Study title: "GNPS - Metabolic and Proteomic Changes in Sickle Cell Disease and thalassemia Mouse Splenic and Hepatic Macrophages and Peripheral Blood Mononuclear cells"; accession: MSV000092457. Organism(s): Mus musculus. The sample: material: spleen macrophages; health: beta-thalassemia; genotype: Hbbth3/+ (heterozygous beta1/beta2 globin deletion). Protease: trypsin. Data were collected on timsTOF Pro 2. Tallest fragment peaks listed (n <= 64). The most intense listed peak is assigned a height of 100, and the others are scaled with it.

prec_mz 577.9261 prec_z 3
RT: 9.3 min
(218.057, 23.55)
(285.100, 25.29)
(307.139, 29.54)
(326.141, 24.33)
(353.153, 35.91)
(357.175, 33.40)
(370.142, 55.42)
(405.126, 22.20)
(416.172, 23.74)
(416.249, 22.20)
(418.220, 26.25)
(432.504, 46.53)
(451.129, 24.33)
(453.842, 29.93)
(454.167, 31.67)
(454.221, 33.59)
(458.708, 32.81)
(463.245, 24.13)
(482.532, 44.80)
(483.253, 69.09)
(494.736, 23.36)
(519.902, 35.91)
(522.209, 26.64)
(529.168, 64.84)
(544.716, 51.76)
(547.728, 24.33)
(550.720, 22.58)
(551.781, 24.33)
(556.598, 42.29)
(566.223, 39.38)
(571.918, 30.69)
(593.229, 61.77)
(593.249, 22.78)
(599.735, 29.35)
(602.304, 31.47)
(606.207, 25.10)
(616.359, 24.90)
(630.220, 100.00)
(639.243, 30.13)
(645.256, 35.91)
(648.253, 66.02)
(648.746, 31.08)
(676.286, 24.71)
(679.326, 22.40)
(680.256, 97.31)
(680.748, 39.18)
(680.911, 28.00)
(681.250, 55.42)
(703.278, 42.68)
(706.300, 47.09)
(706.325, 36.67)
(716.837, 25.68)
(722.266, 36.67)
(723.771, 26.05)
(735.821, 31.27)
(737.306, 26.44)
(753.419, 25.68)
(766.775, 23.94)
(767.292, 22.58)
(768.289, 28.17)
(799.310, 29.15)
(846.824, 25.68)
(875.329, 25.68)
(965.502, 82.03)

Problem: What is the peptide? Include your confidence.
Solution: HM(ox)EDTHPDHQDILK
How sure: 99%

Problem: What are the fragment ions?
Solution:
285.100: b2
357.175: int. QDI
483.253: y8^2
529.168: b4
551.781: y9^2
556.598: parent-CH4SO^3
571.918: parent-H2O^3
593.229: int. PDHQD
602.304: y10^2
616.359: y5
630.220: b5
680.256: b11^2
703.278: b6-CH4SO
753.419: y6
965.502: y8

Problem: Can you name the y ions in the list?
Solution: y5, y6, y8, y9 and y10.

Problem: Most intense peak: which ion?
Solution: The peak at m/z 630.220 comes from b5, that is, the first 5 residues (HMEDT), charge 1+.